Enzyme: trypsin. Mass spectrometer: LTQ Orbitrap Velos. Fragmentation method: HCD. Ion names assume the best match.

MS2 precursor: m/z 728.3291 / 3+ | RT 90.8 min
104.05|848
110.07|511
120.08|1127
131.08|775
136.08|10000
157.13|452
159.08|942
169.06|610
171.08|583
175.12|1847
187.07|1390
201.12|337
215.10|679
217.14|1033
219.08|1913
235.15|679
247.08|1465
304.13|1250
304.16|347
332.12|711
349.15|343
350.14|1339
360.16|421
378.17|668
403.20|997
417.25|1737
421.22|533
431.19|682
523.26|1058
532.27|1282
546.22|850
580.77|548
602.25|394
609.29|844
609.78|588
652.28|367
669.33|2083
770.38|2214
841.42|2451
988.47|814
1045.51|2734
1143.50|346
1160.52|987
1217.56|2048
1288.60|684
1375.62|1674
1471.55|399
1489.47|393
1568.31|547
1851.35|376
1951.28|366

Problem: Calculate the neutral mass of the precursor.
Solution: Using (m/z − 1.00728) × 3, the mass is 2181.965 Da.

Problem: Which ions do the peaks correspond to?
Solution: {"y1 +R": 175.12, "y2 +E": 304.16, "y3 +I": 417.25, "y4 +D": 532.27, "y5 +H": 669.33, "y6 +T": 770.38, "y7 +A": 841.42, "y7^2": 421.22, "y9 +GF": 1045.51, "y9^2": 523.26, "y10^2 +N(deam)": 580.77, "y11 +G": 1217.56, "y11^2": 609.29, "y12 +A": 1288.60, "y13 +S": 1375.62, "b2 +EG": 187.07, "b3 +Y": 350.14, "y10-NH3": 1143.50, "b2-H2O": 169.06, "b3-H2O": 332.12, "b4-H2O": 431.19, "b5-H2O": 546.22, "a2": 159.08, "internal-IS": 201.12, "internal-VD": 215.10, "internal-DM-CO": 219.08, "internal-DM": 247.08, "internal-DMI": 360.16, "internal-YVD": 378.17, "immonium M": 104.05, "immonium H": 110.07, "immonium F": 120.08, "immonium Y": 136.08}

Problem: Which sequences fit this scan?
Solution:
- EGYVDMISAGN(deam)GFATHDIER (very high, 99%)

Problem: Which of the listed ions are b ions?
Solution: b2 and b3.

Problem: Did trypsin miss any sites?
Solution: There are none.

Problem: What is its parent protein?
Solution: Ornithine cyclodeaminase (FQA18_09495, A0A558GAT5), residues 229 to 248 (not unique: other genes encoding it, 2).

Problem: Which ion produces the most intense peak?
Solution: Ion immonium Y is the peak at m/z 136.08: the immonium ion of tyrosine.